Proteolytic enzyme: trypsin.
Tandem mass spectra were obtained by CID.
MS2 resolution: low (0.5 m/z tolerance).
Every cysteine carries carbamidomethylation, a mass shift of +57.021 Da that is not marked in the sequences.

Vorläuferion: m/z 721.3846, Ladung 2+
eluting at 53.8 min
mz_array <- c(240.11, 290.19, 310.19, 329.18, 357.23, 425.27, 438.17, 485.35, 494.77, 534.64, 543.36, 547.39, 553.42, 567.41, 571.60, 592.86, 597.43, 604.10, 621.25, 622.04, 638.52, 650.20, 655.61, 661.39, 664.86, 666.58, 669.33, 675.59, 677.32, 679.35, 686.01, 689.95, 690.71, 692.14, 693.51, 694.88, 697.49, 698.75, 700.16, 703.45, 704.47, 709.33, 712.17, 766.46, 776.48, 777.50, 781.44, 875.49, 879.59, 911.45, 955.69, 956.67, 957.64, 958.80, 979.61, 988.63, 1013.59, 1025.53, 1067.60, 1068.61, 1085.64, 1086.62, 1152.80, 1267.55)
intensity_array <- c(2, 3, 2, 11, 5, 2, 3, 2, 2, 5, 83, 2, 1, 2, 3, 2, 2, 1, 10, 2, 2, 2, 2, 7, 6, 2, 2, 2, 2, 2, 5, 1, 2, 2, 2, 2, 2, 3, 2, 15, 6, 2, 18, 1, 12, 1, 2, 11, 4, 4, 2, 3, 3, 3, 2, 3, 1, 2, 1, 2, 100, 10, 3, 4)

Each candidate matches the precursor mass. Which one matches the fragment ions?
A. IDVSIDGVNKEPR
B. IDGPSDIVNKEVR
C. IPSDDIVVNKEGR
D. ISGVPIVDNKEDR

The answer is ISGVPIVDNKEDR, option D.

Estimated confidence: almost certain
Assignments: b3-H2O 240.11 | y2 290.19 | a4 329.18 | b4 357.23 | y9++ 543.36 | y4 547.39 | b6 567.41 | y11++ 621.25 | y5 661.39 | y12++ 664.86 | b7 666.58 | p-H2O++ 712.17 | y6 776.48 | y6 M+1 777.50 | y7 875.49 | y8 988.63 | y9 1085.64 | y9 M+1 1086.62 | b11 1152.80